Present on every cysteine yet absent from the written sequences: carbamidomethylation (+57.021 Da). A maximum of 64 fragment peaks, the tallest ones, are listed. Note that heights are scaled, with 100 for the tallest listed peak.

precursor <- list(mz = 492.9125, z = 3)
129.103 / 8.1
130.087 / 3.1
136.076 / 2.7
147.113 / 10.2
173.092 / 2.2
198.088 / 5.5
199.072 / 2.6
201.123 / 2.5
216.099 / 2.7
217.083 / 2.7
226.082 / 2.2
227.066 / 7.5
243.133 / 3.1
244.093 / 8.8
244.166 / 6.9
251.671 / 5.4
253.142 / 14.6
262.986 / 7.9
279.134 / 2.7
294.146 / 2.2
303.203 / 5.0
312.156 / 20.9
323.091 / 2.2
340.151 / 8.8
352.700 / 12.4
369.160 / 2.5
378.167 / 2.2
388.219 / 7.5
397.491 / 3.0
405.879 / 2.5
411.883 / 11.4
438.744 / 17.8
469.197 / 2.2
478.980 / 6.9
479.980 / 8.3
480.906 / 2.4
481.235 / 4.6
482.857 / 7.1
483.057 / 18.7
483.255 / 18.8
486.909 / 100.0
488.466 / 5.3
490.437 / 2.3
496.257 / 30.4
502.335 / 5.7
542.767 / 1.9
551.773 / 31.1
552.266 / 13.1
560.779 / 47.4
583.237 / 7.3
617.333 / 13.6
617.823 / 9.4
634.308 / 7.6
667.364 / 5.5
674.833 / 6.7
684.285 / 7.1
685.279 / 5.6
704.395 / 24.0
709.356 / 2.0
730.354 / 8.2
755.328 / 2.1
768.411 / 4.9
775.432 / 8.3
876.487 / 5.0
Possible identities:
1. QDIEDTASDAKRK (confidence 0.90)
Modifications: none
Molecular formula: C59H101N19O25
Error: -4.0 ppm
Intensity explained: 68%
Bond coverage: 9 of 12
Protein match: DNA-binding protein RFX5 (RFX5, P48382)
Residues: 453-465
Taxon: Homo sapiens
Observed mass: 1475.716 Da
Assigned peaks: 129.103 y1-H2O, 130.087 y1-NH3, 147.113 y1, 173.092 internal TA, 216.099 a2, 226.082 b2-H2O, 227.066 b2-NH3, 243.133 internal IE, 244.093 b2, 251.671 y4(2+), 340.151 b3-NH3, 352.700 y6(2+), 388.219 y7(2+), 411.883 y11(3+), 438.744 y8(2+), 469.197 b4-NH3, 486.909 p-H2O(3+), 496.257 y9(2+), 502.335 y4, 551.773 y10-H2O(2+), 552.266 y10-NH3(2+), 560.779 y10(2+), 583.237 b5-H2O, 617.333 y11(2+), 674.833 y12(2+), 684.285 b6-H2O, 685.279 b6-NH3, 704.395 y6, 755.328 b7-H2O, 775.432 y7, 876.487 y8

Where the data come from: The sample comes from Homo sapiens. Digested with trypsin. Fragmentation was done with HCD.